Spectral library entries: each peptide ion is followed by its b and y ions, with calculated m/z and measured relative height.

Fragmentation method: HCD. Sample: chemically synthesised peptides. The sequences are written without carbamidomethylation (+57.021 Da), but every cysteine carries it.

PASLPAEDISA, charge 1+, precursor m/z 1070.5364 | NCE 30
(169.097; 24.0)[b2] (256.129; 41.0)[b3] (369.213; 25.0)[b4] (537.303; 8.0)[b6] (666.346; 7.0)[b7] (702.330; 100.0)[y7] (781.373; 49.0)[b8] (815.415; 12.0)[y8]
(894.457; 14.0)[b9] (981.489; 8.0)[b10]

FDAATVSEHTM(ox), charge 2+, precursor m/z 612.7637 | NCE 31
(166.053; 16.0)[y1] (263.103; 100.0)[b2] (267.101; 9.0)[y2] (334.140; 68.0)[b3] (360.155; 4.0)[y6++] (404.160; 22.0)[y3] (405.177; 11.0)[b4] (410.679; 2.0)[y7++]
(506.225; 3.0)[b5] (533.202; 8.0)[y4] (620.234; 50.0)[y5] (719.303; 34.0)[y6] (820.351; 59.0)[y7] (821.368; 17.0)[b8] (891.388; 29.0)[y8] (962.425; 29.0)[y9]
(1059.474; 4.0)[b10] (1077.452; 12.0)[y10]

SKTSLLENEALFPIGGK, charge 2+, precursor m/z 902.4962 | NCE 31
(147.113; 4.0)[y1] (204.134; 7.0)[y2] (216.134; 19.0)[b2] (261.156; 35.0)[y3] (317.182; 8.0)[b3] (374.240; 6.0)[y4] (404.214; 4.0)[b4] (471.293; 100.0)[y5]
(517.298; 10.0)[b5] (618.361; 30.0)[y6] (630.382; 9.0)[b6] (731.445; 9.0)[y7] (759.425; 6.0)[b7] (802.482; 10.0)[y8] (858.980; 2.0)[y16++] (873.468; 2.0)[b8]
(931.525; 7.0)[y9] (1002.510; 4.0)[b9] (1045.568; 15.0)[y10] (1073.547; 4.0)[b10] (1174.610; 19.0)[y11] (1186.631; 8.0)[b11] (1287.694; 17.0)[y12] (1333.700; 10.0)[b12]
(1400.778; 3.0)[y13] (1487.810; 4.0)[y14] (1588.858; 4.0)[y15]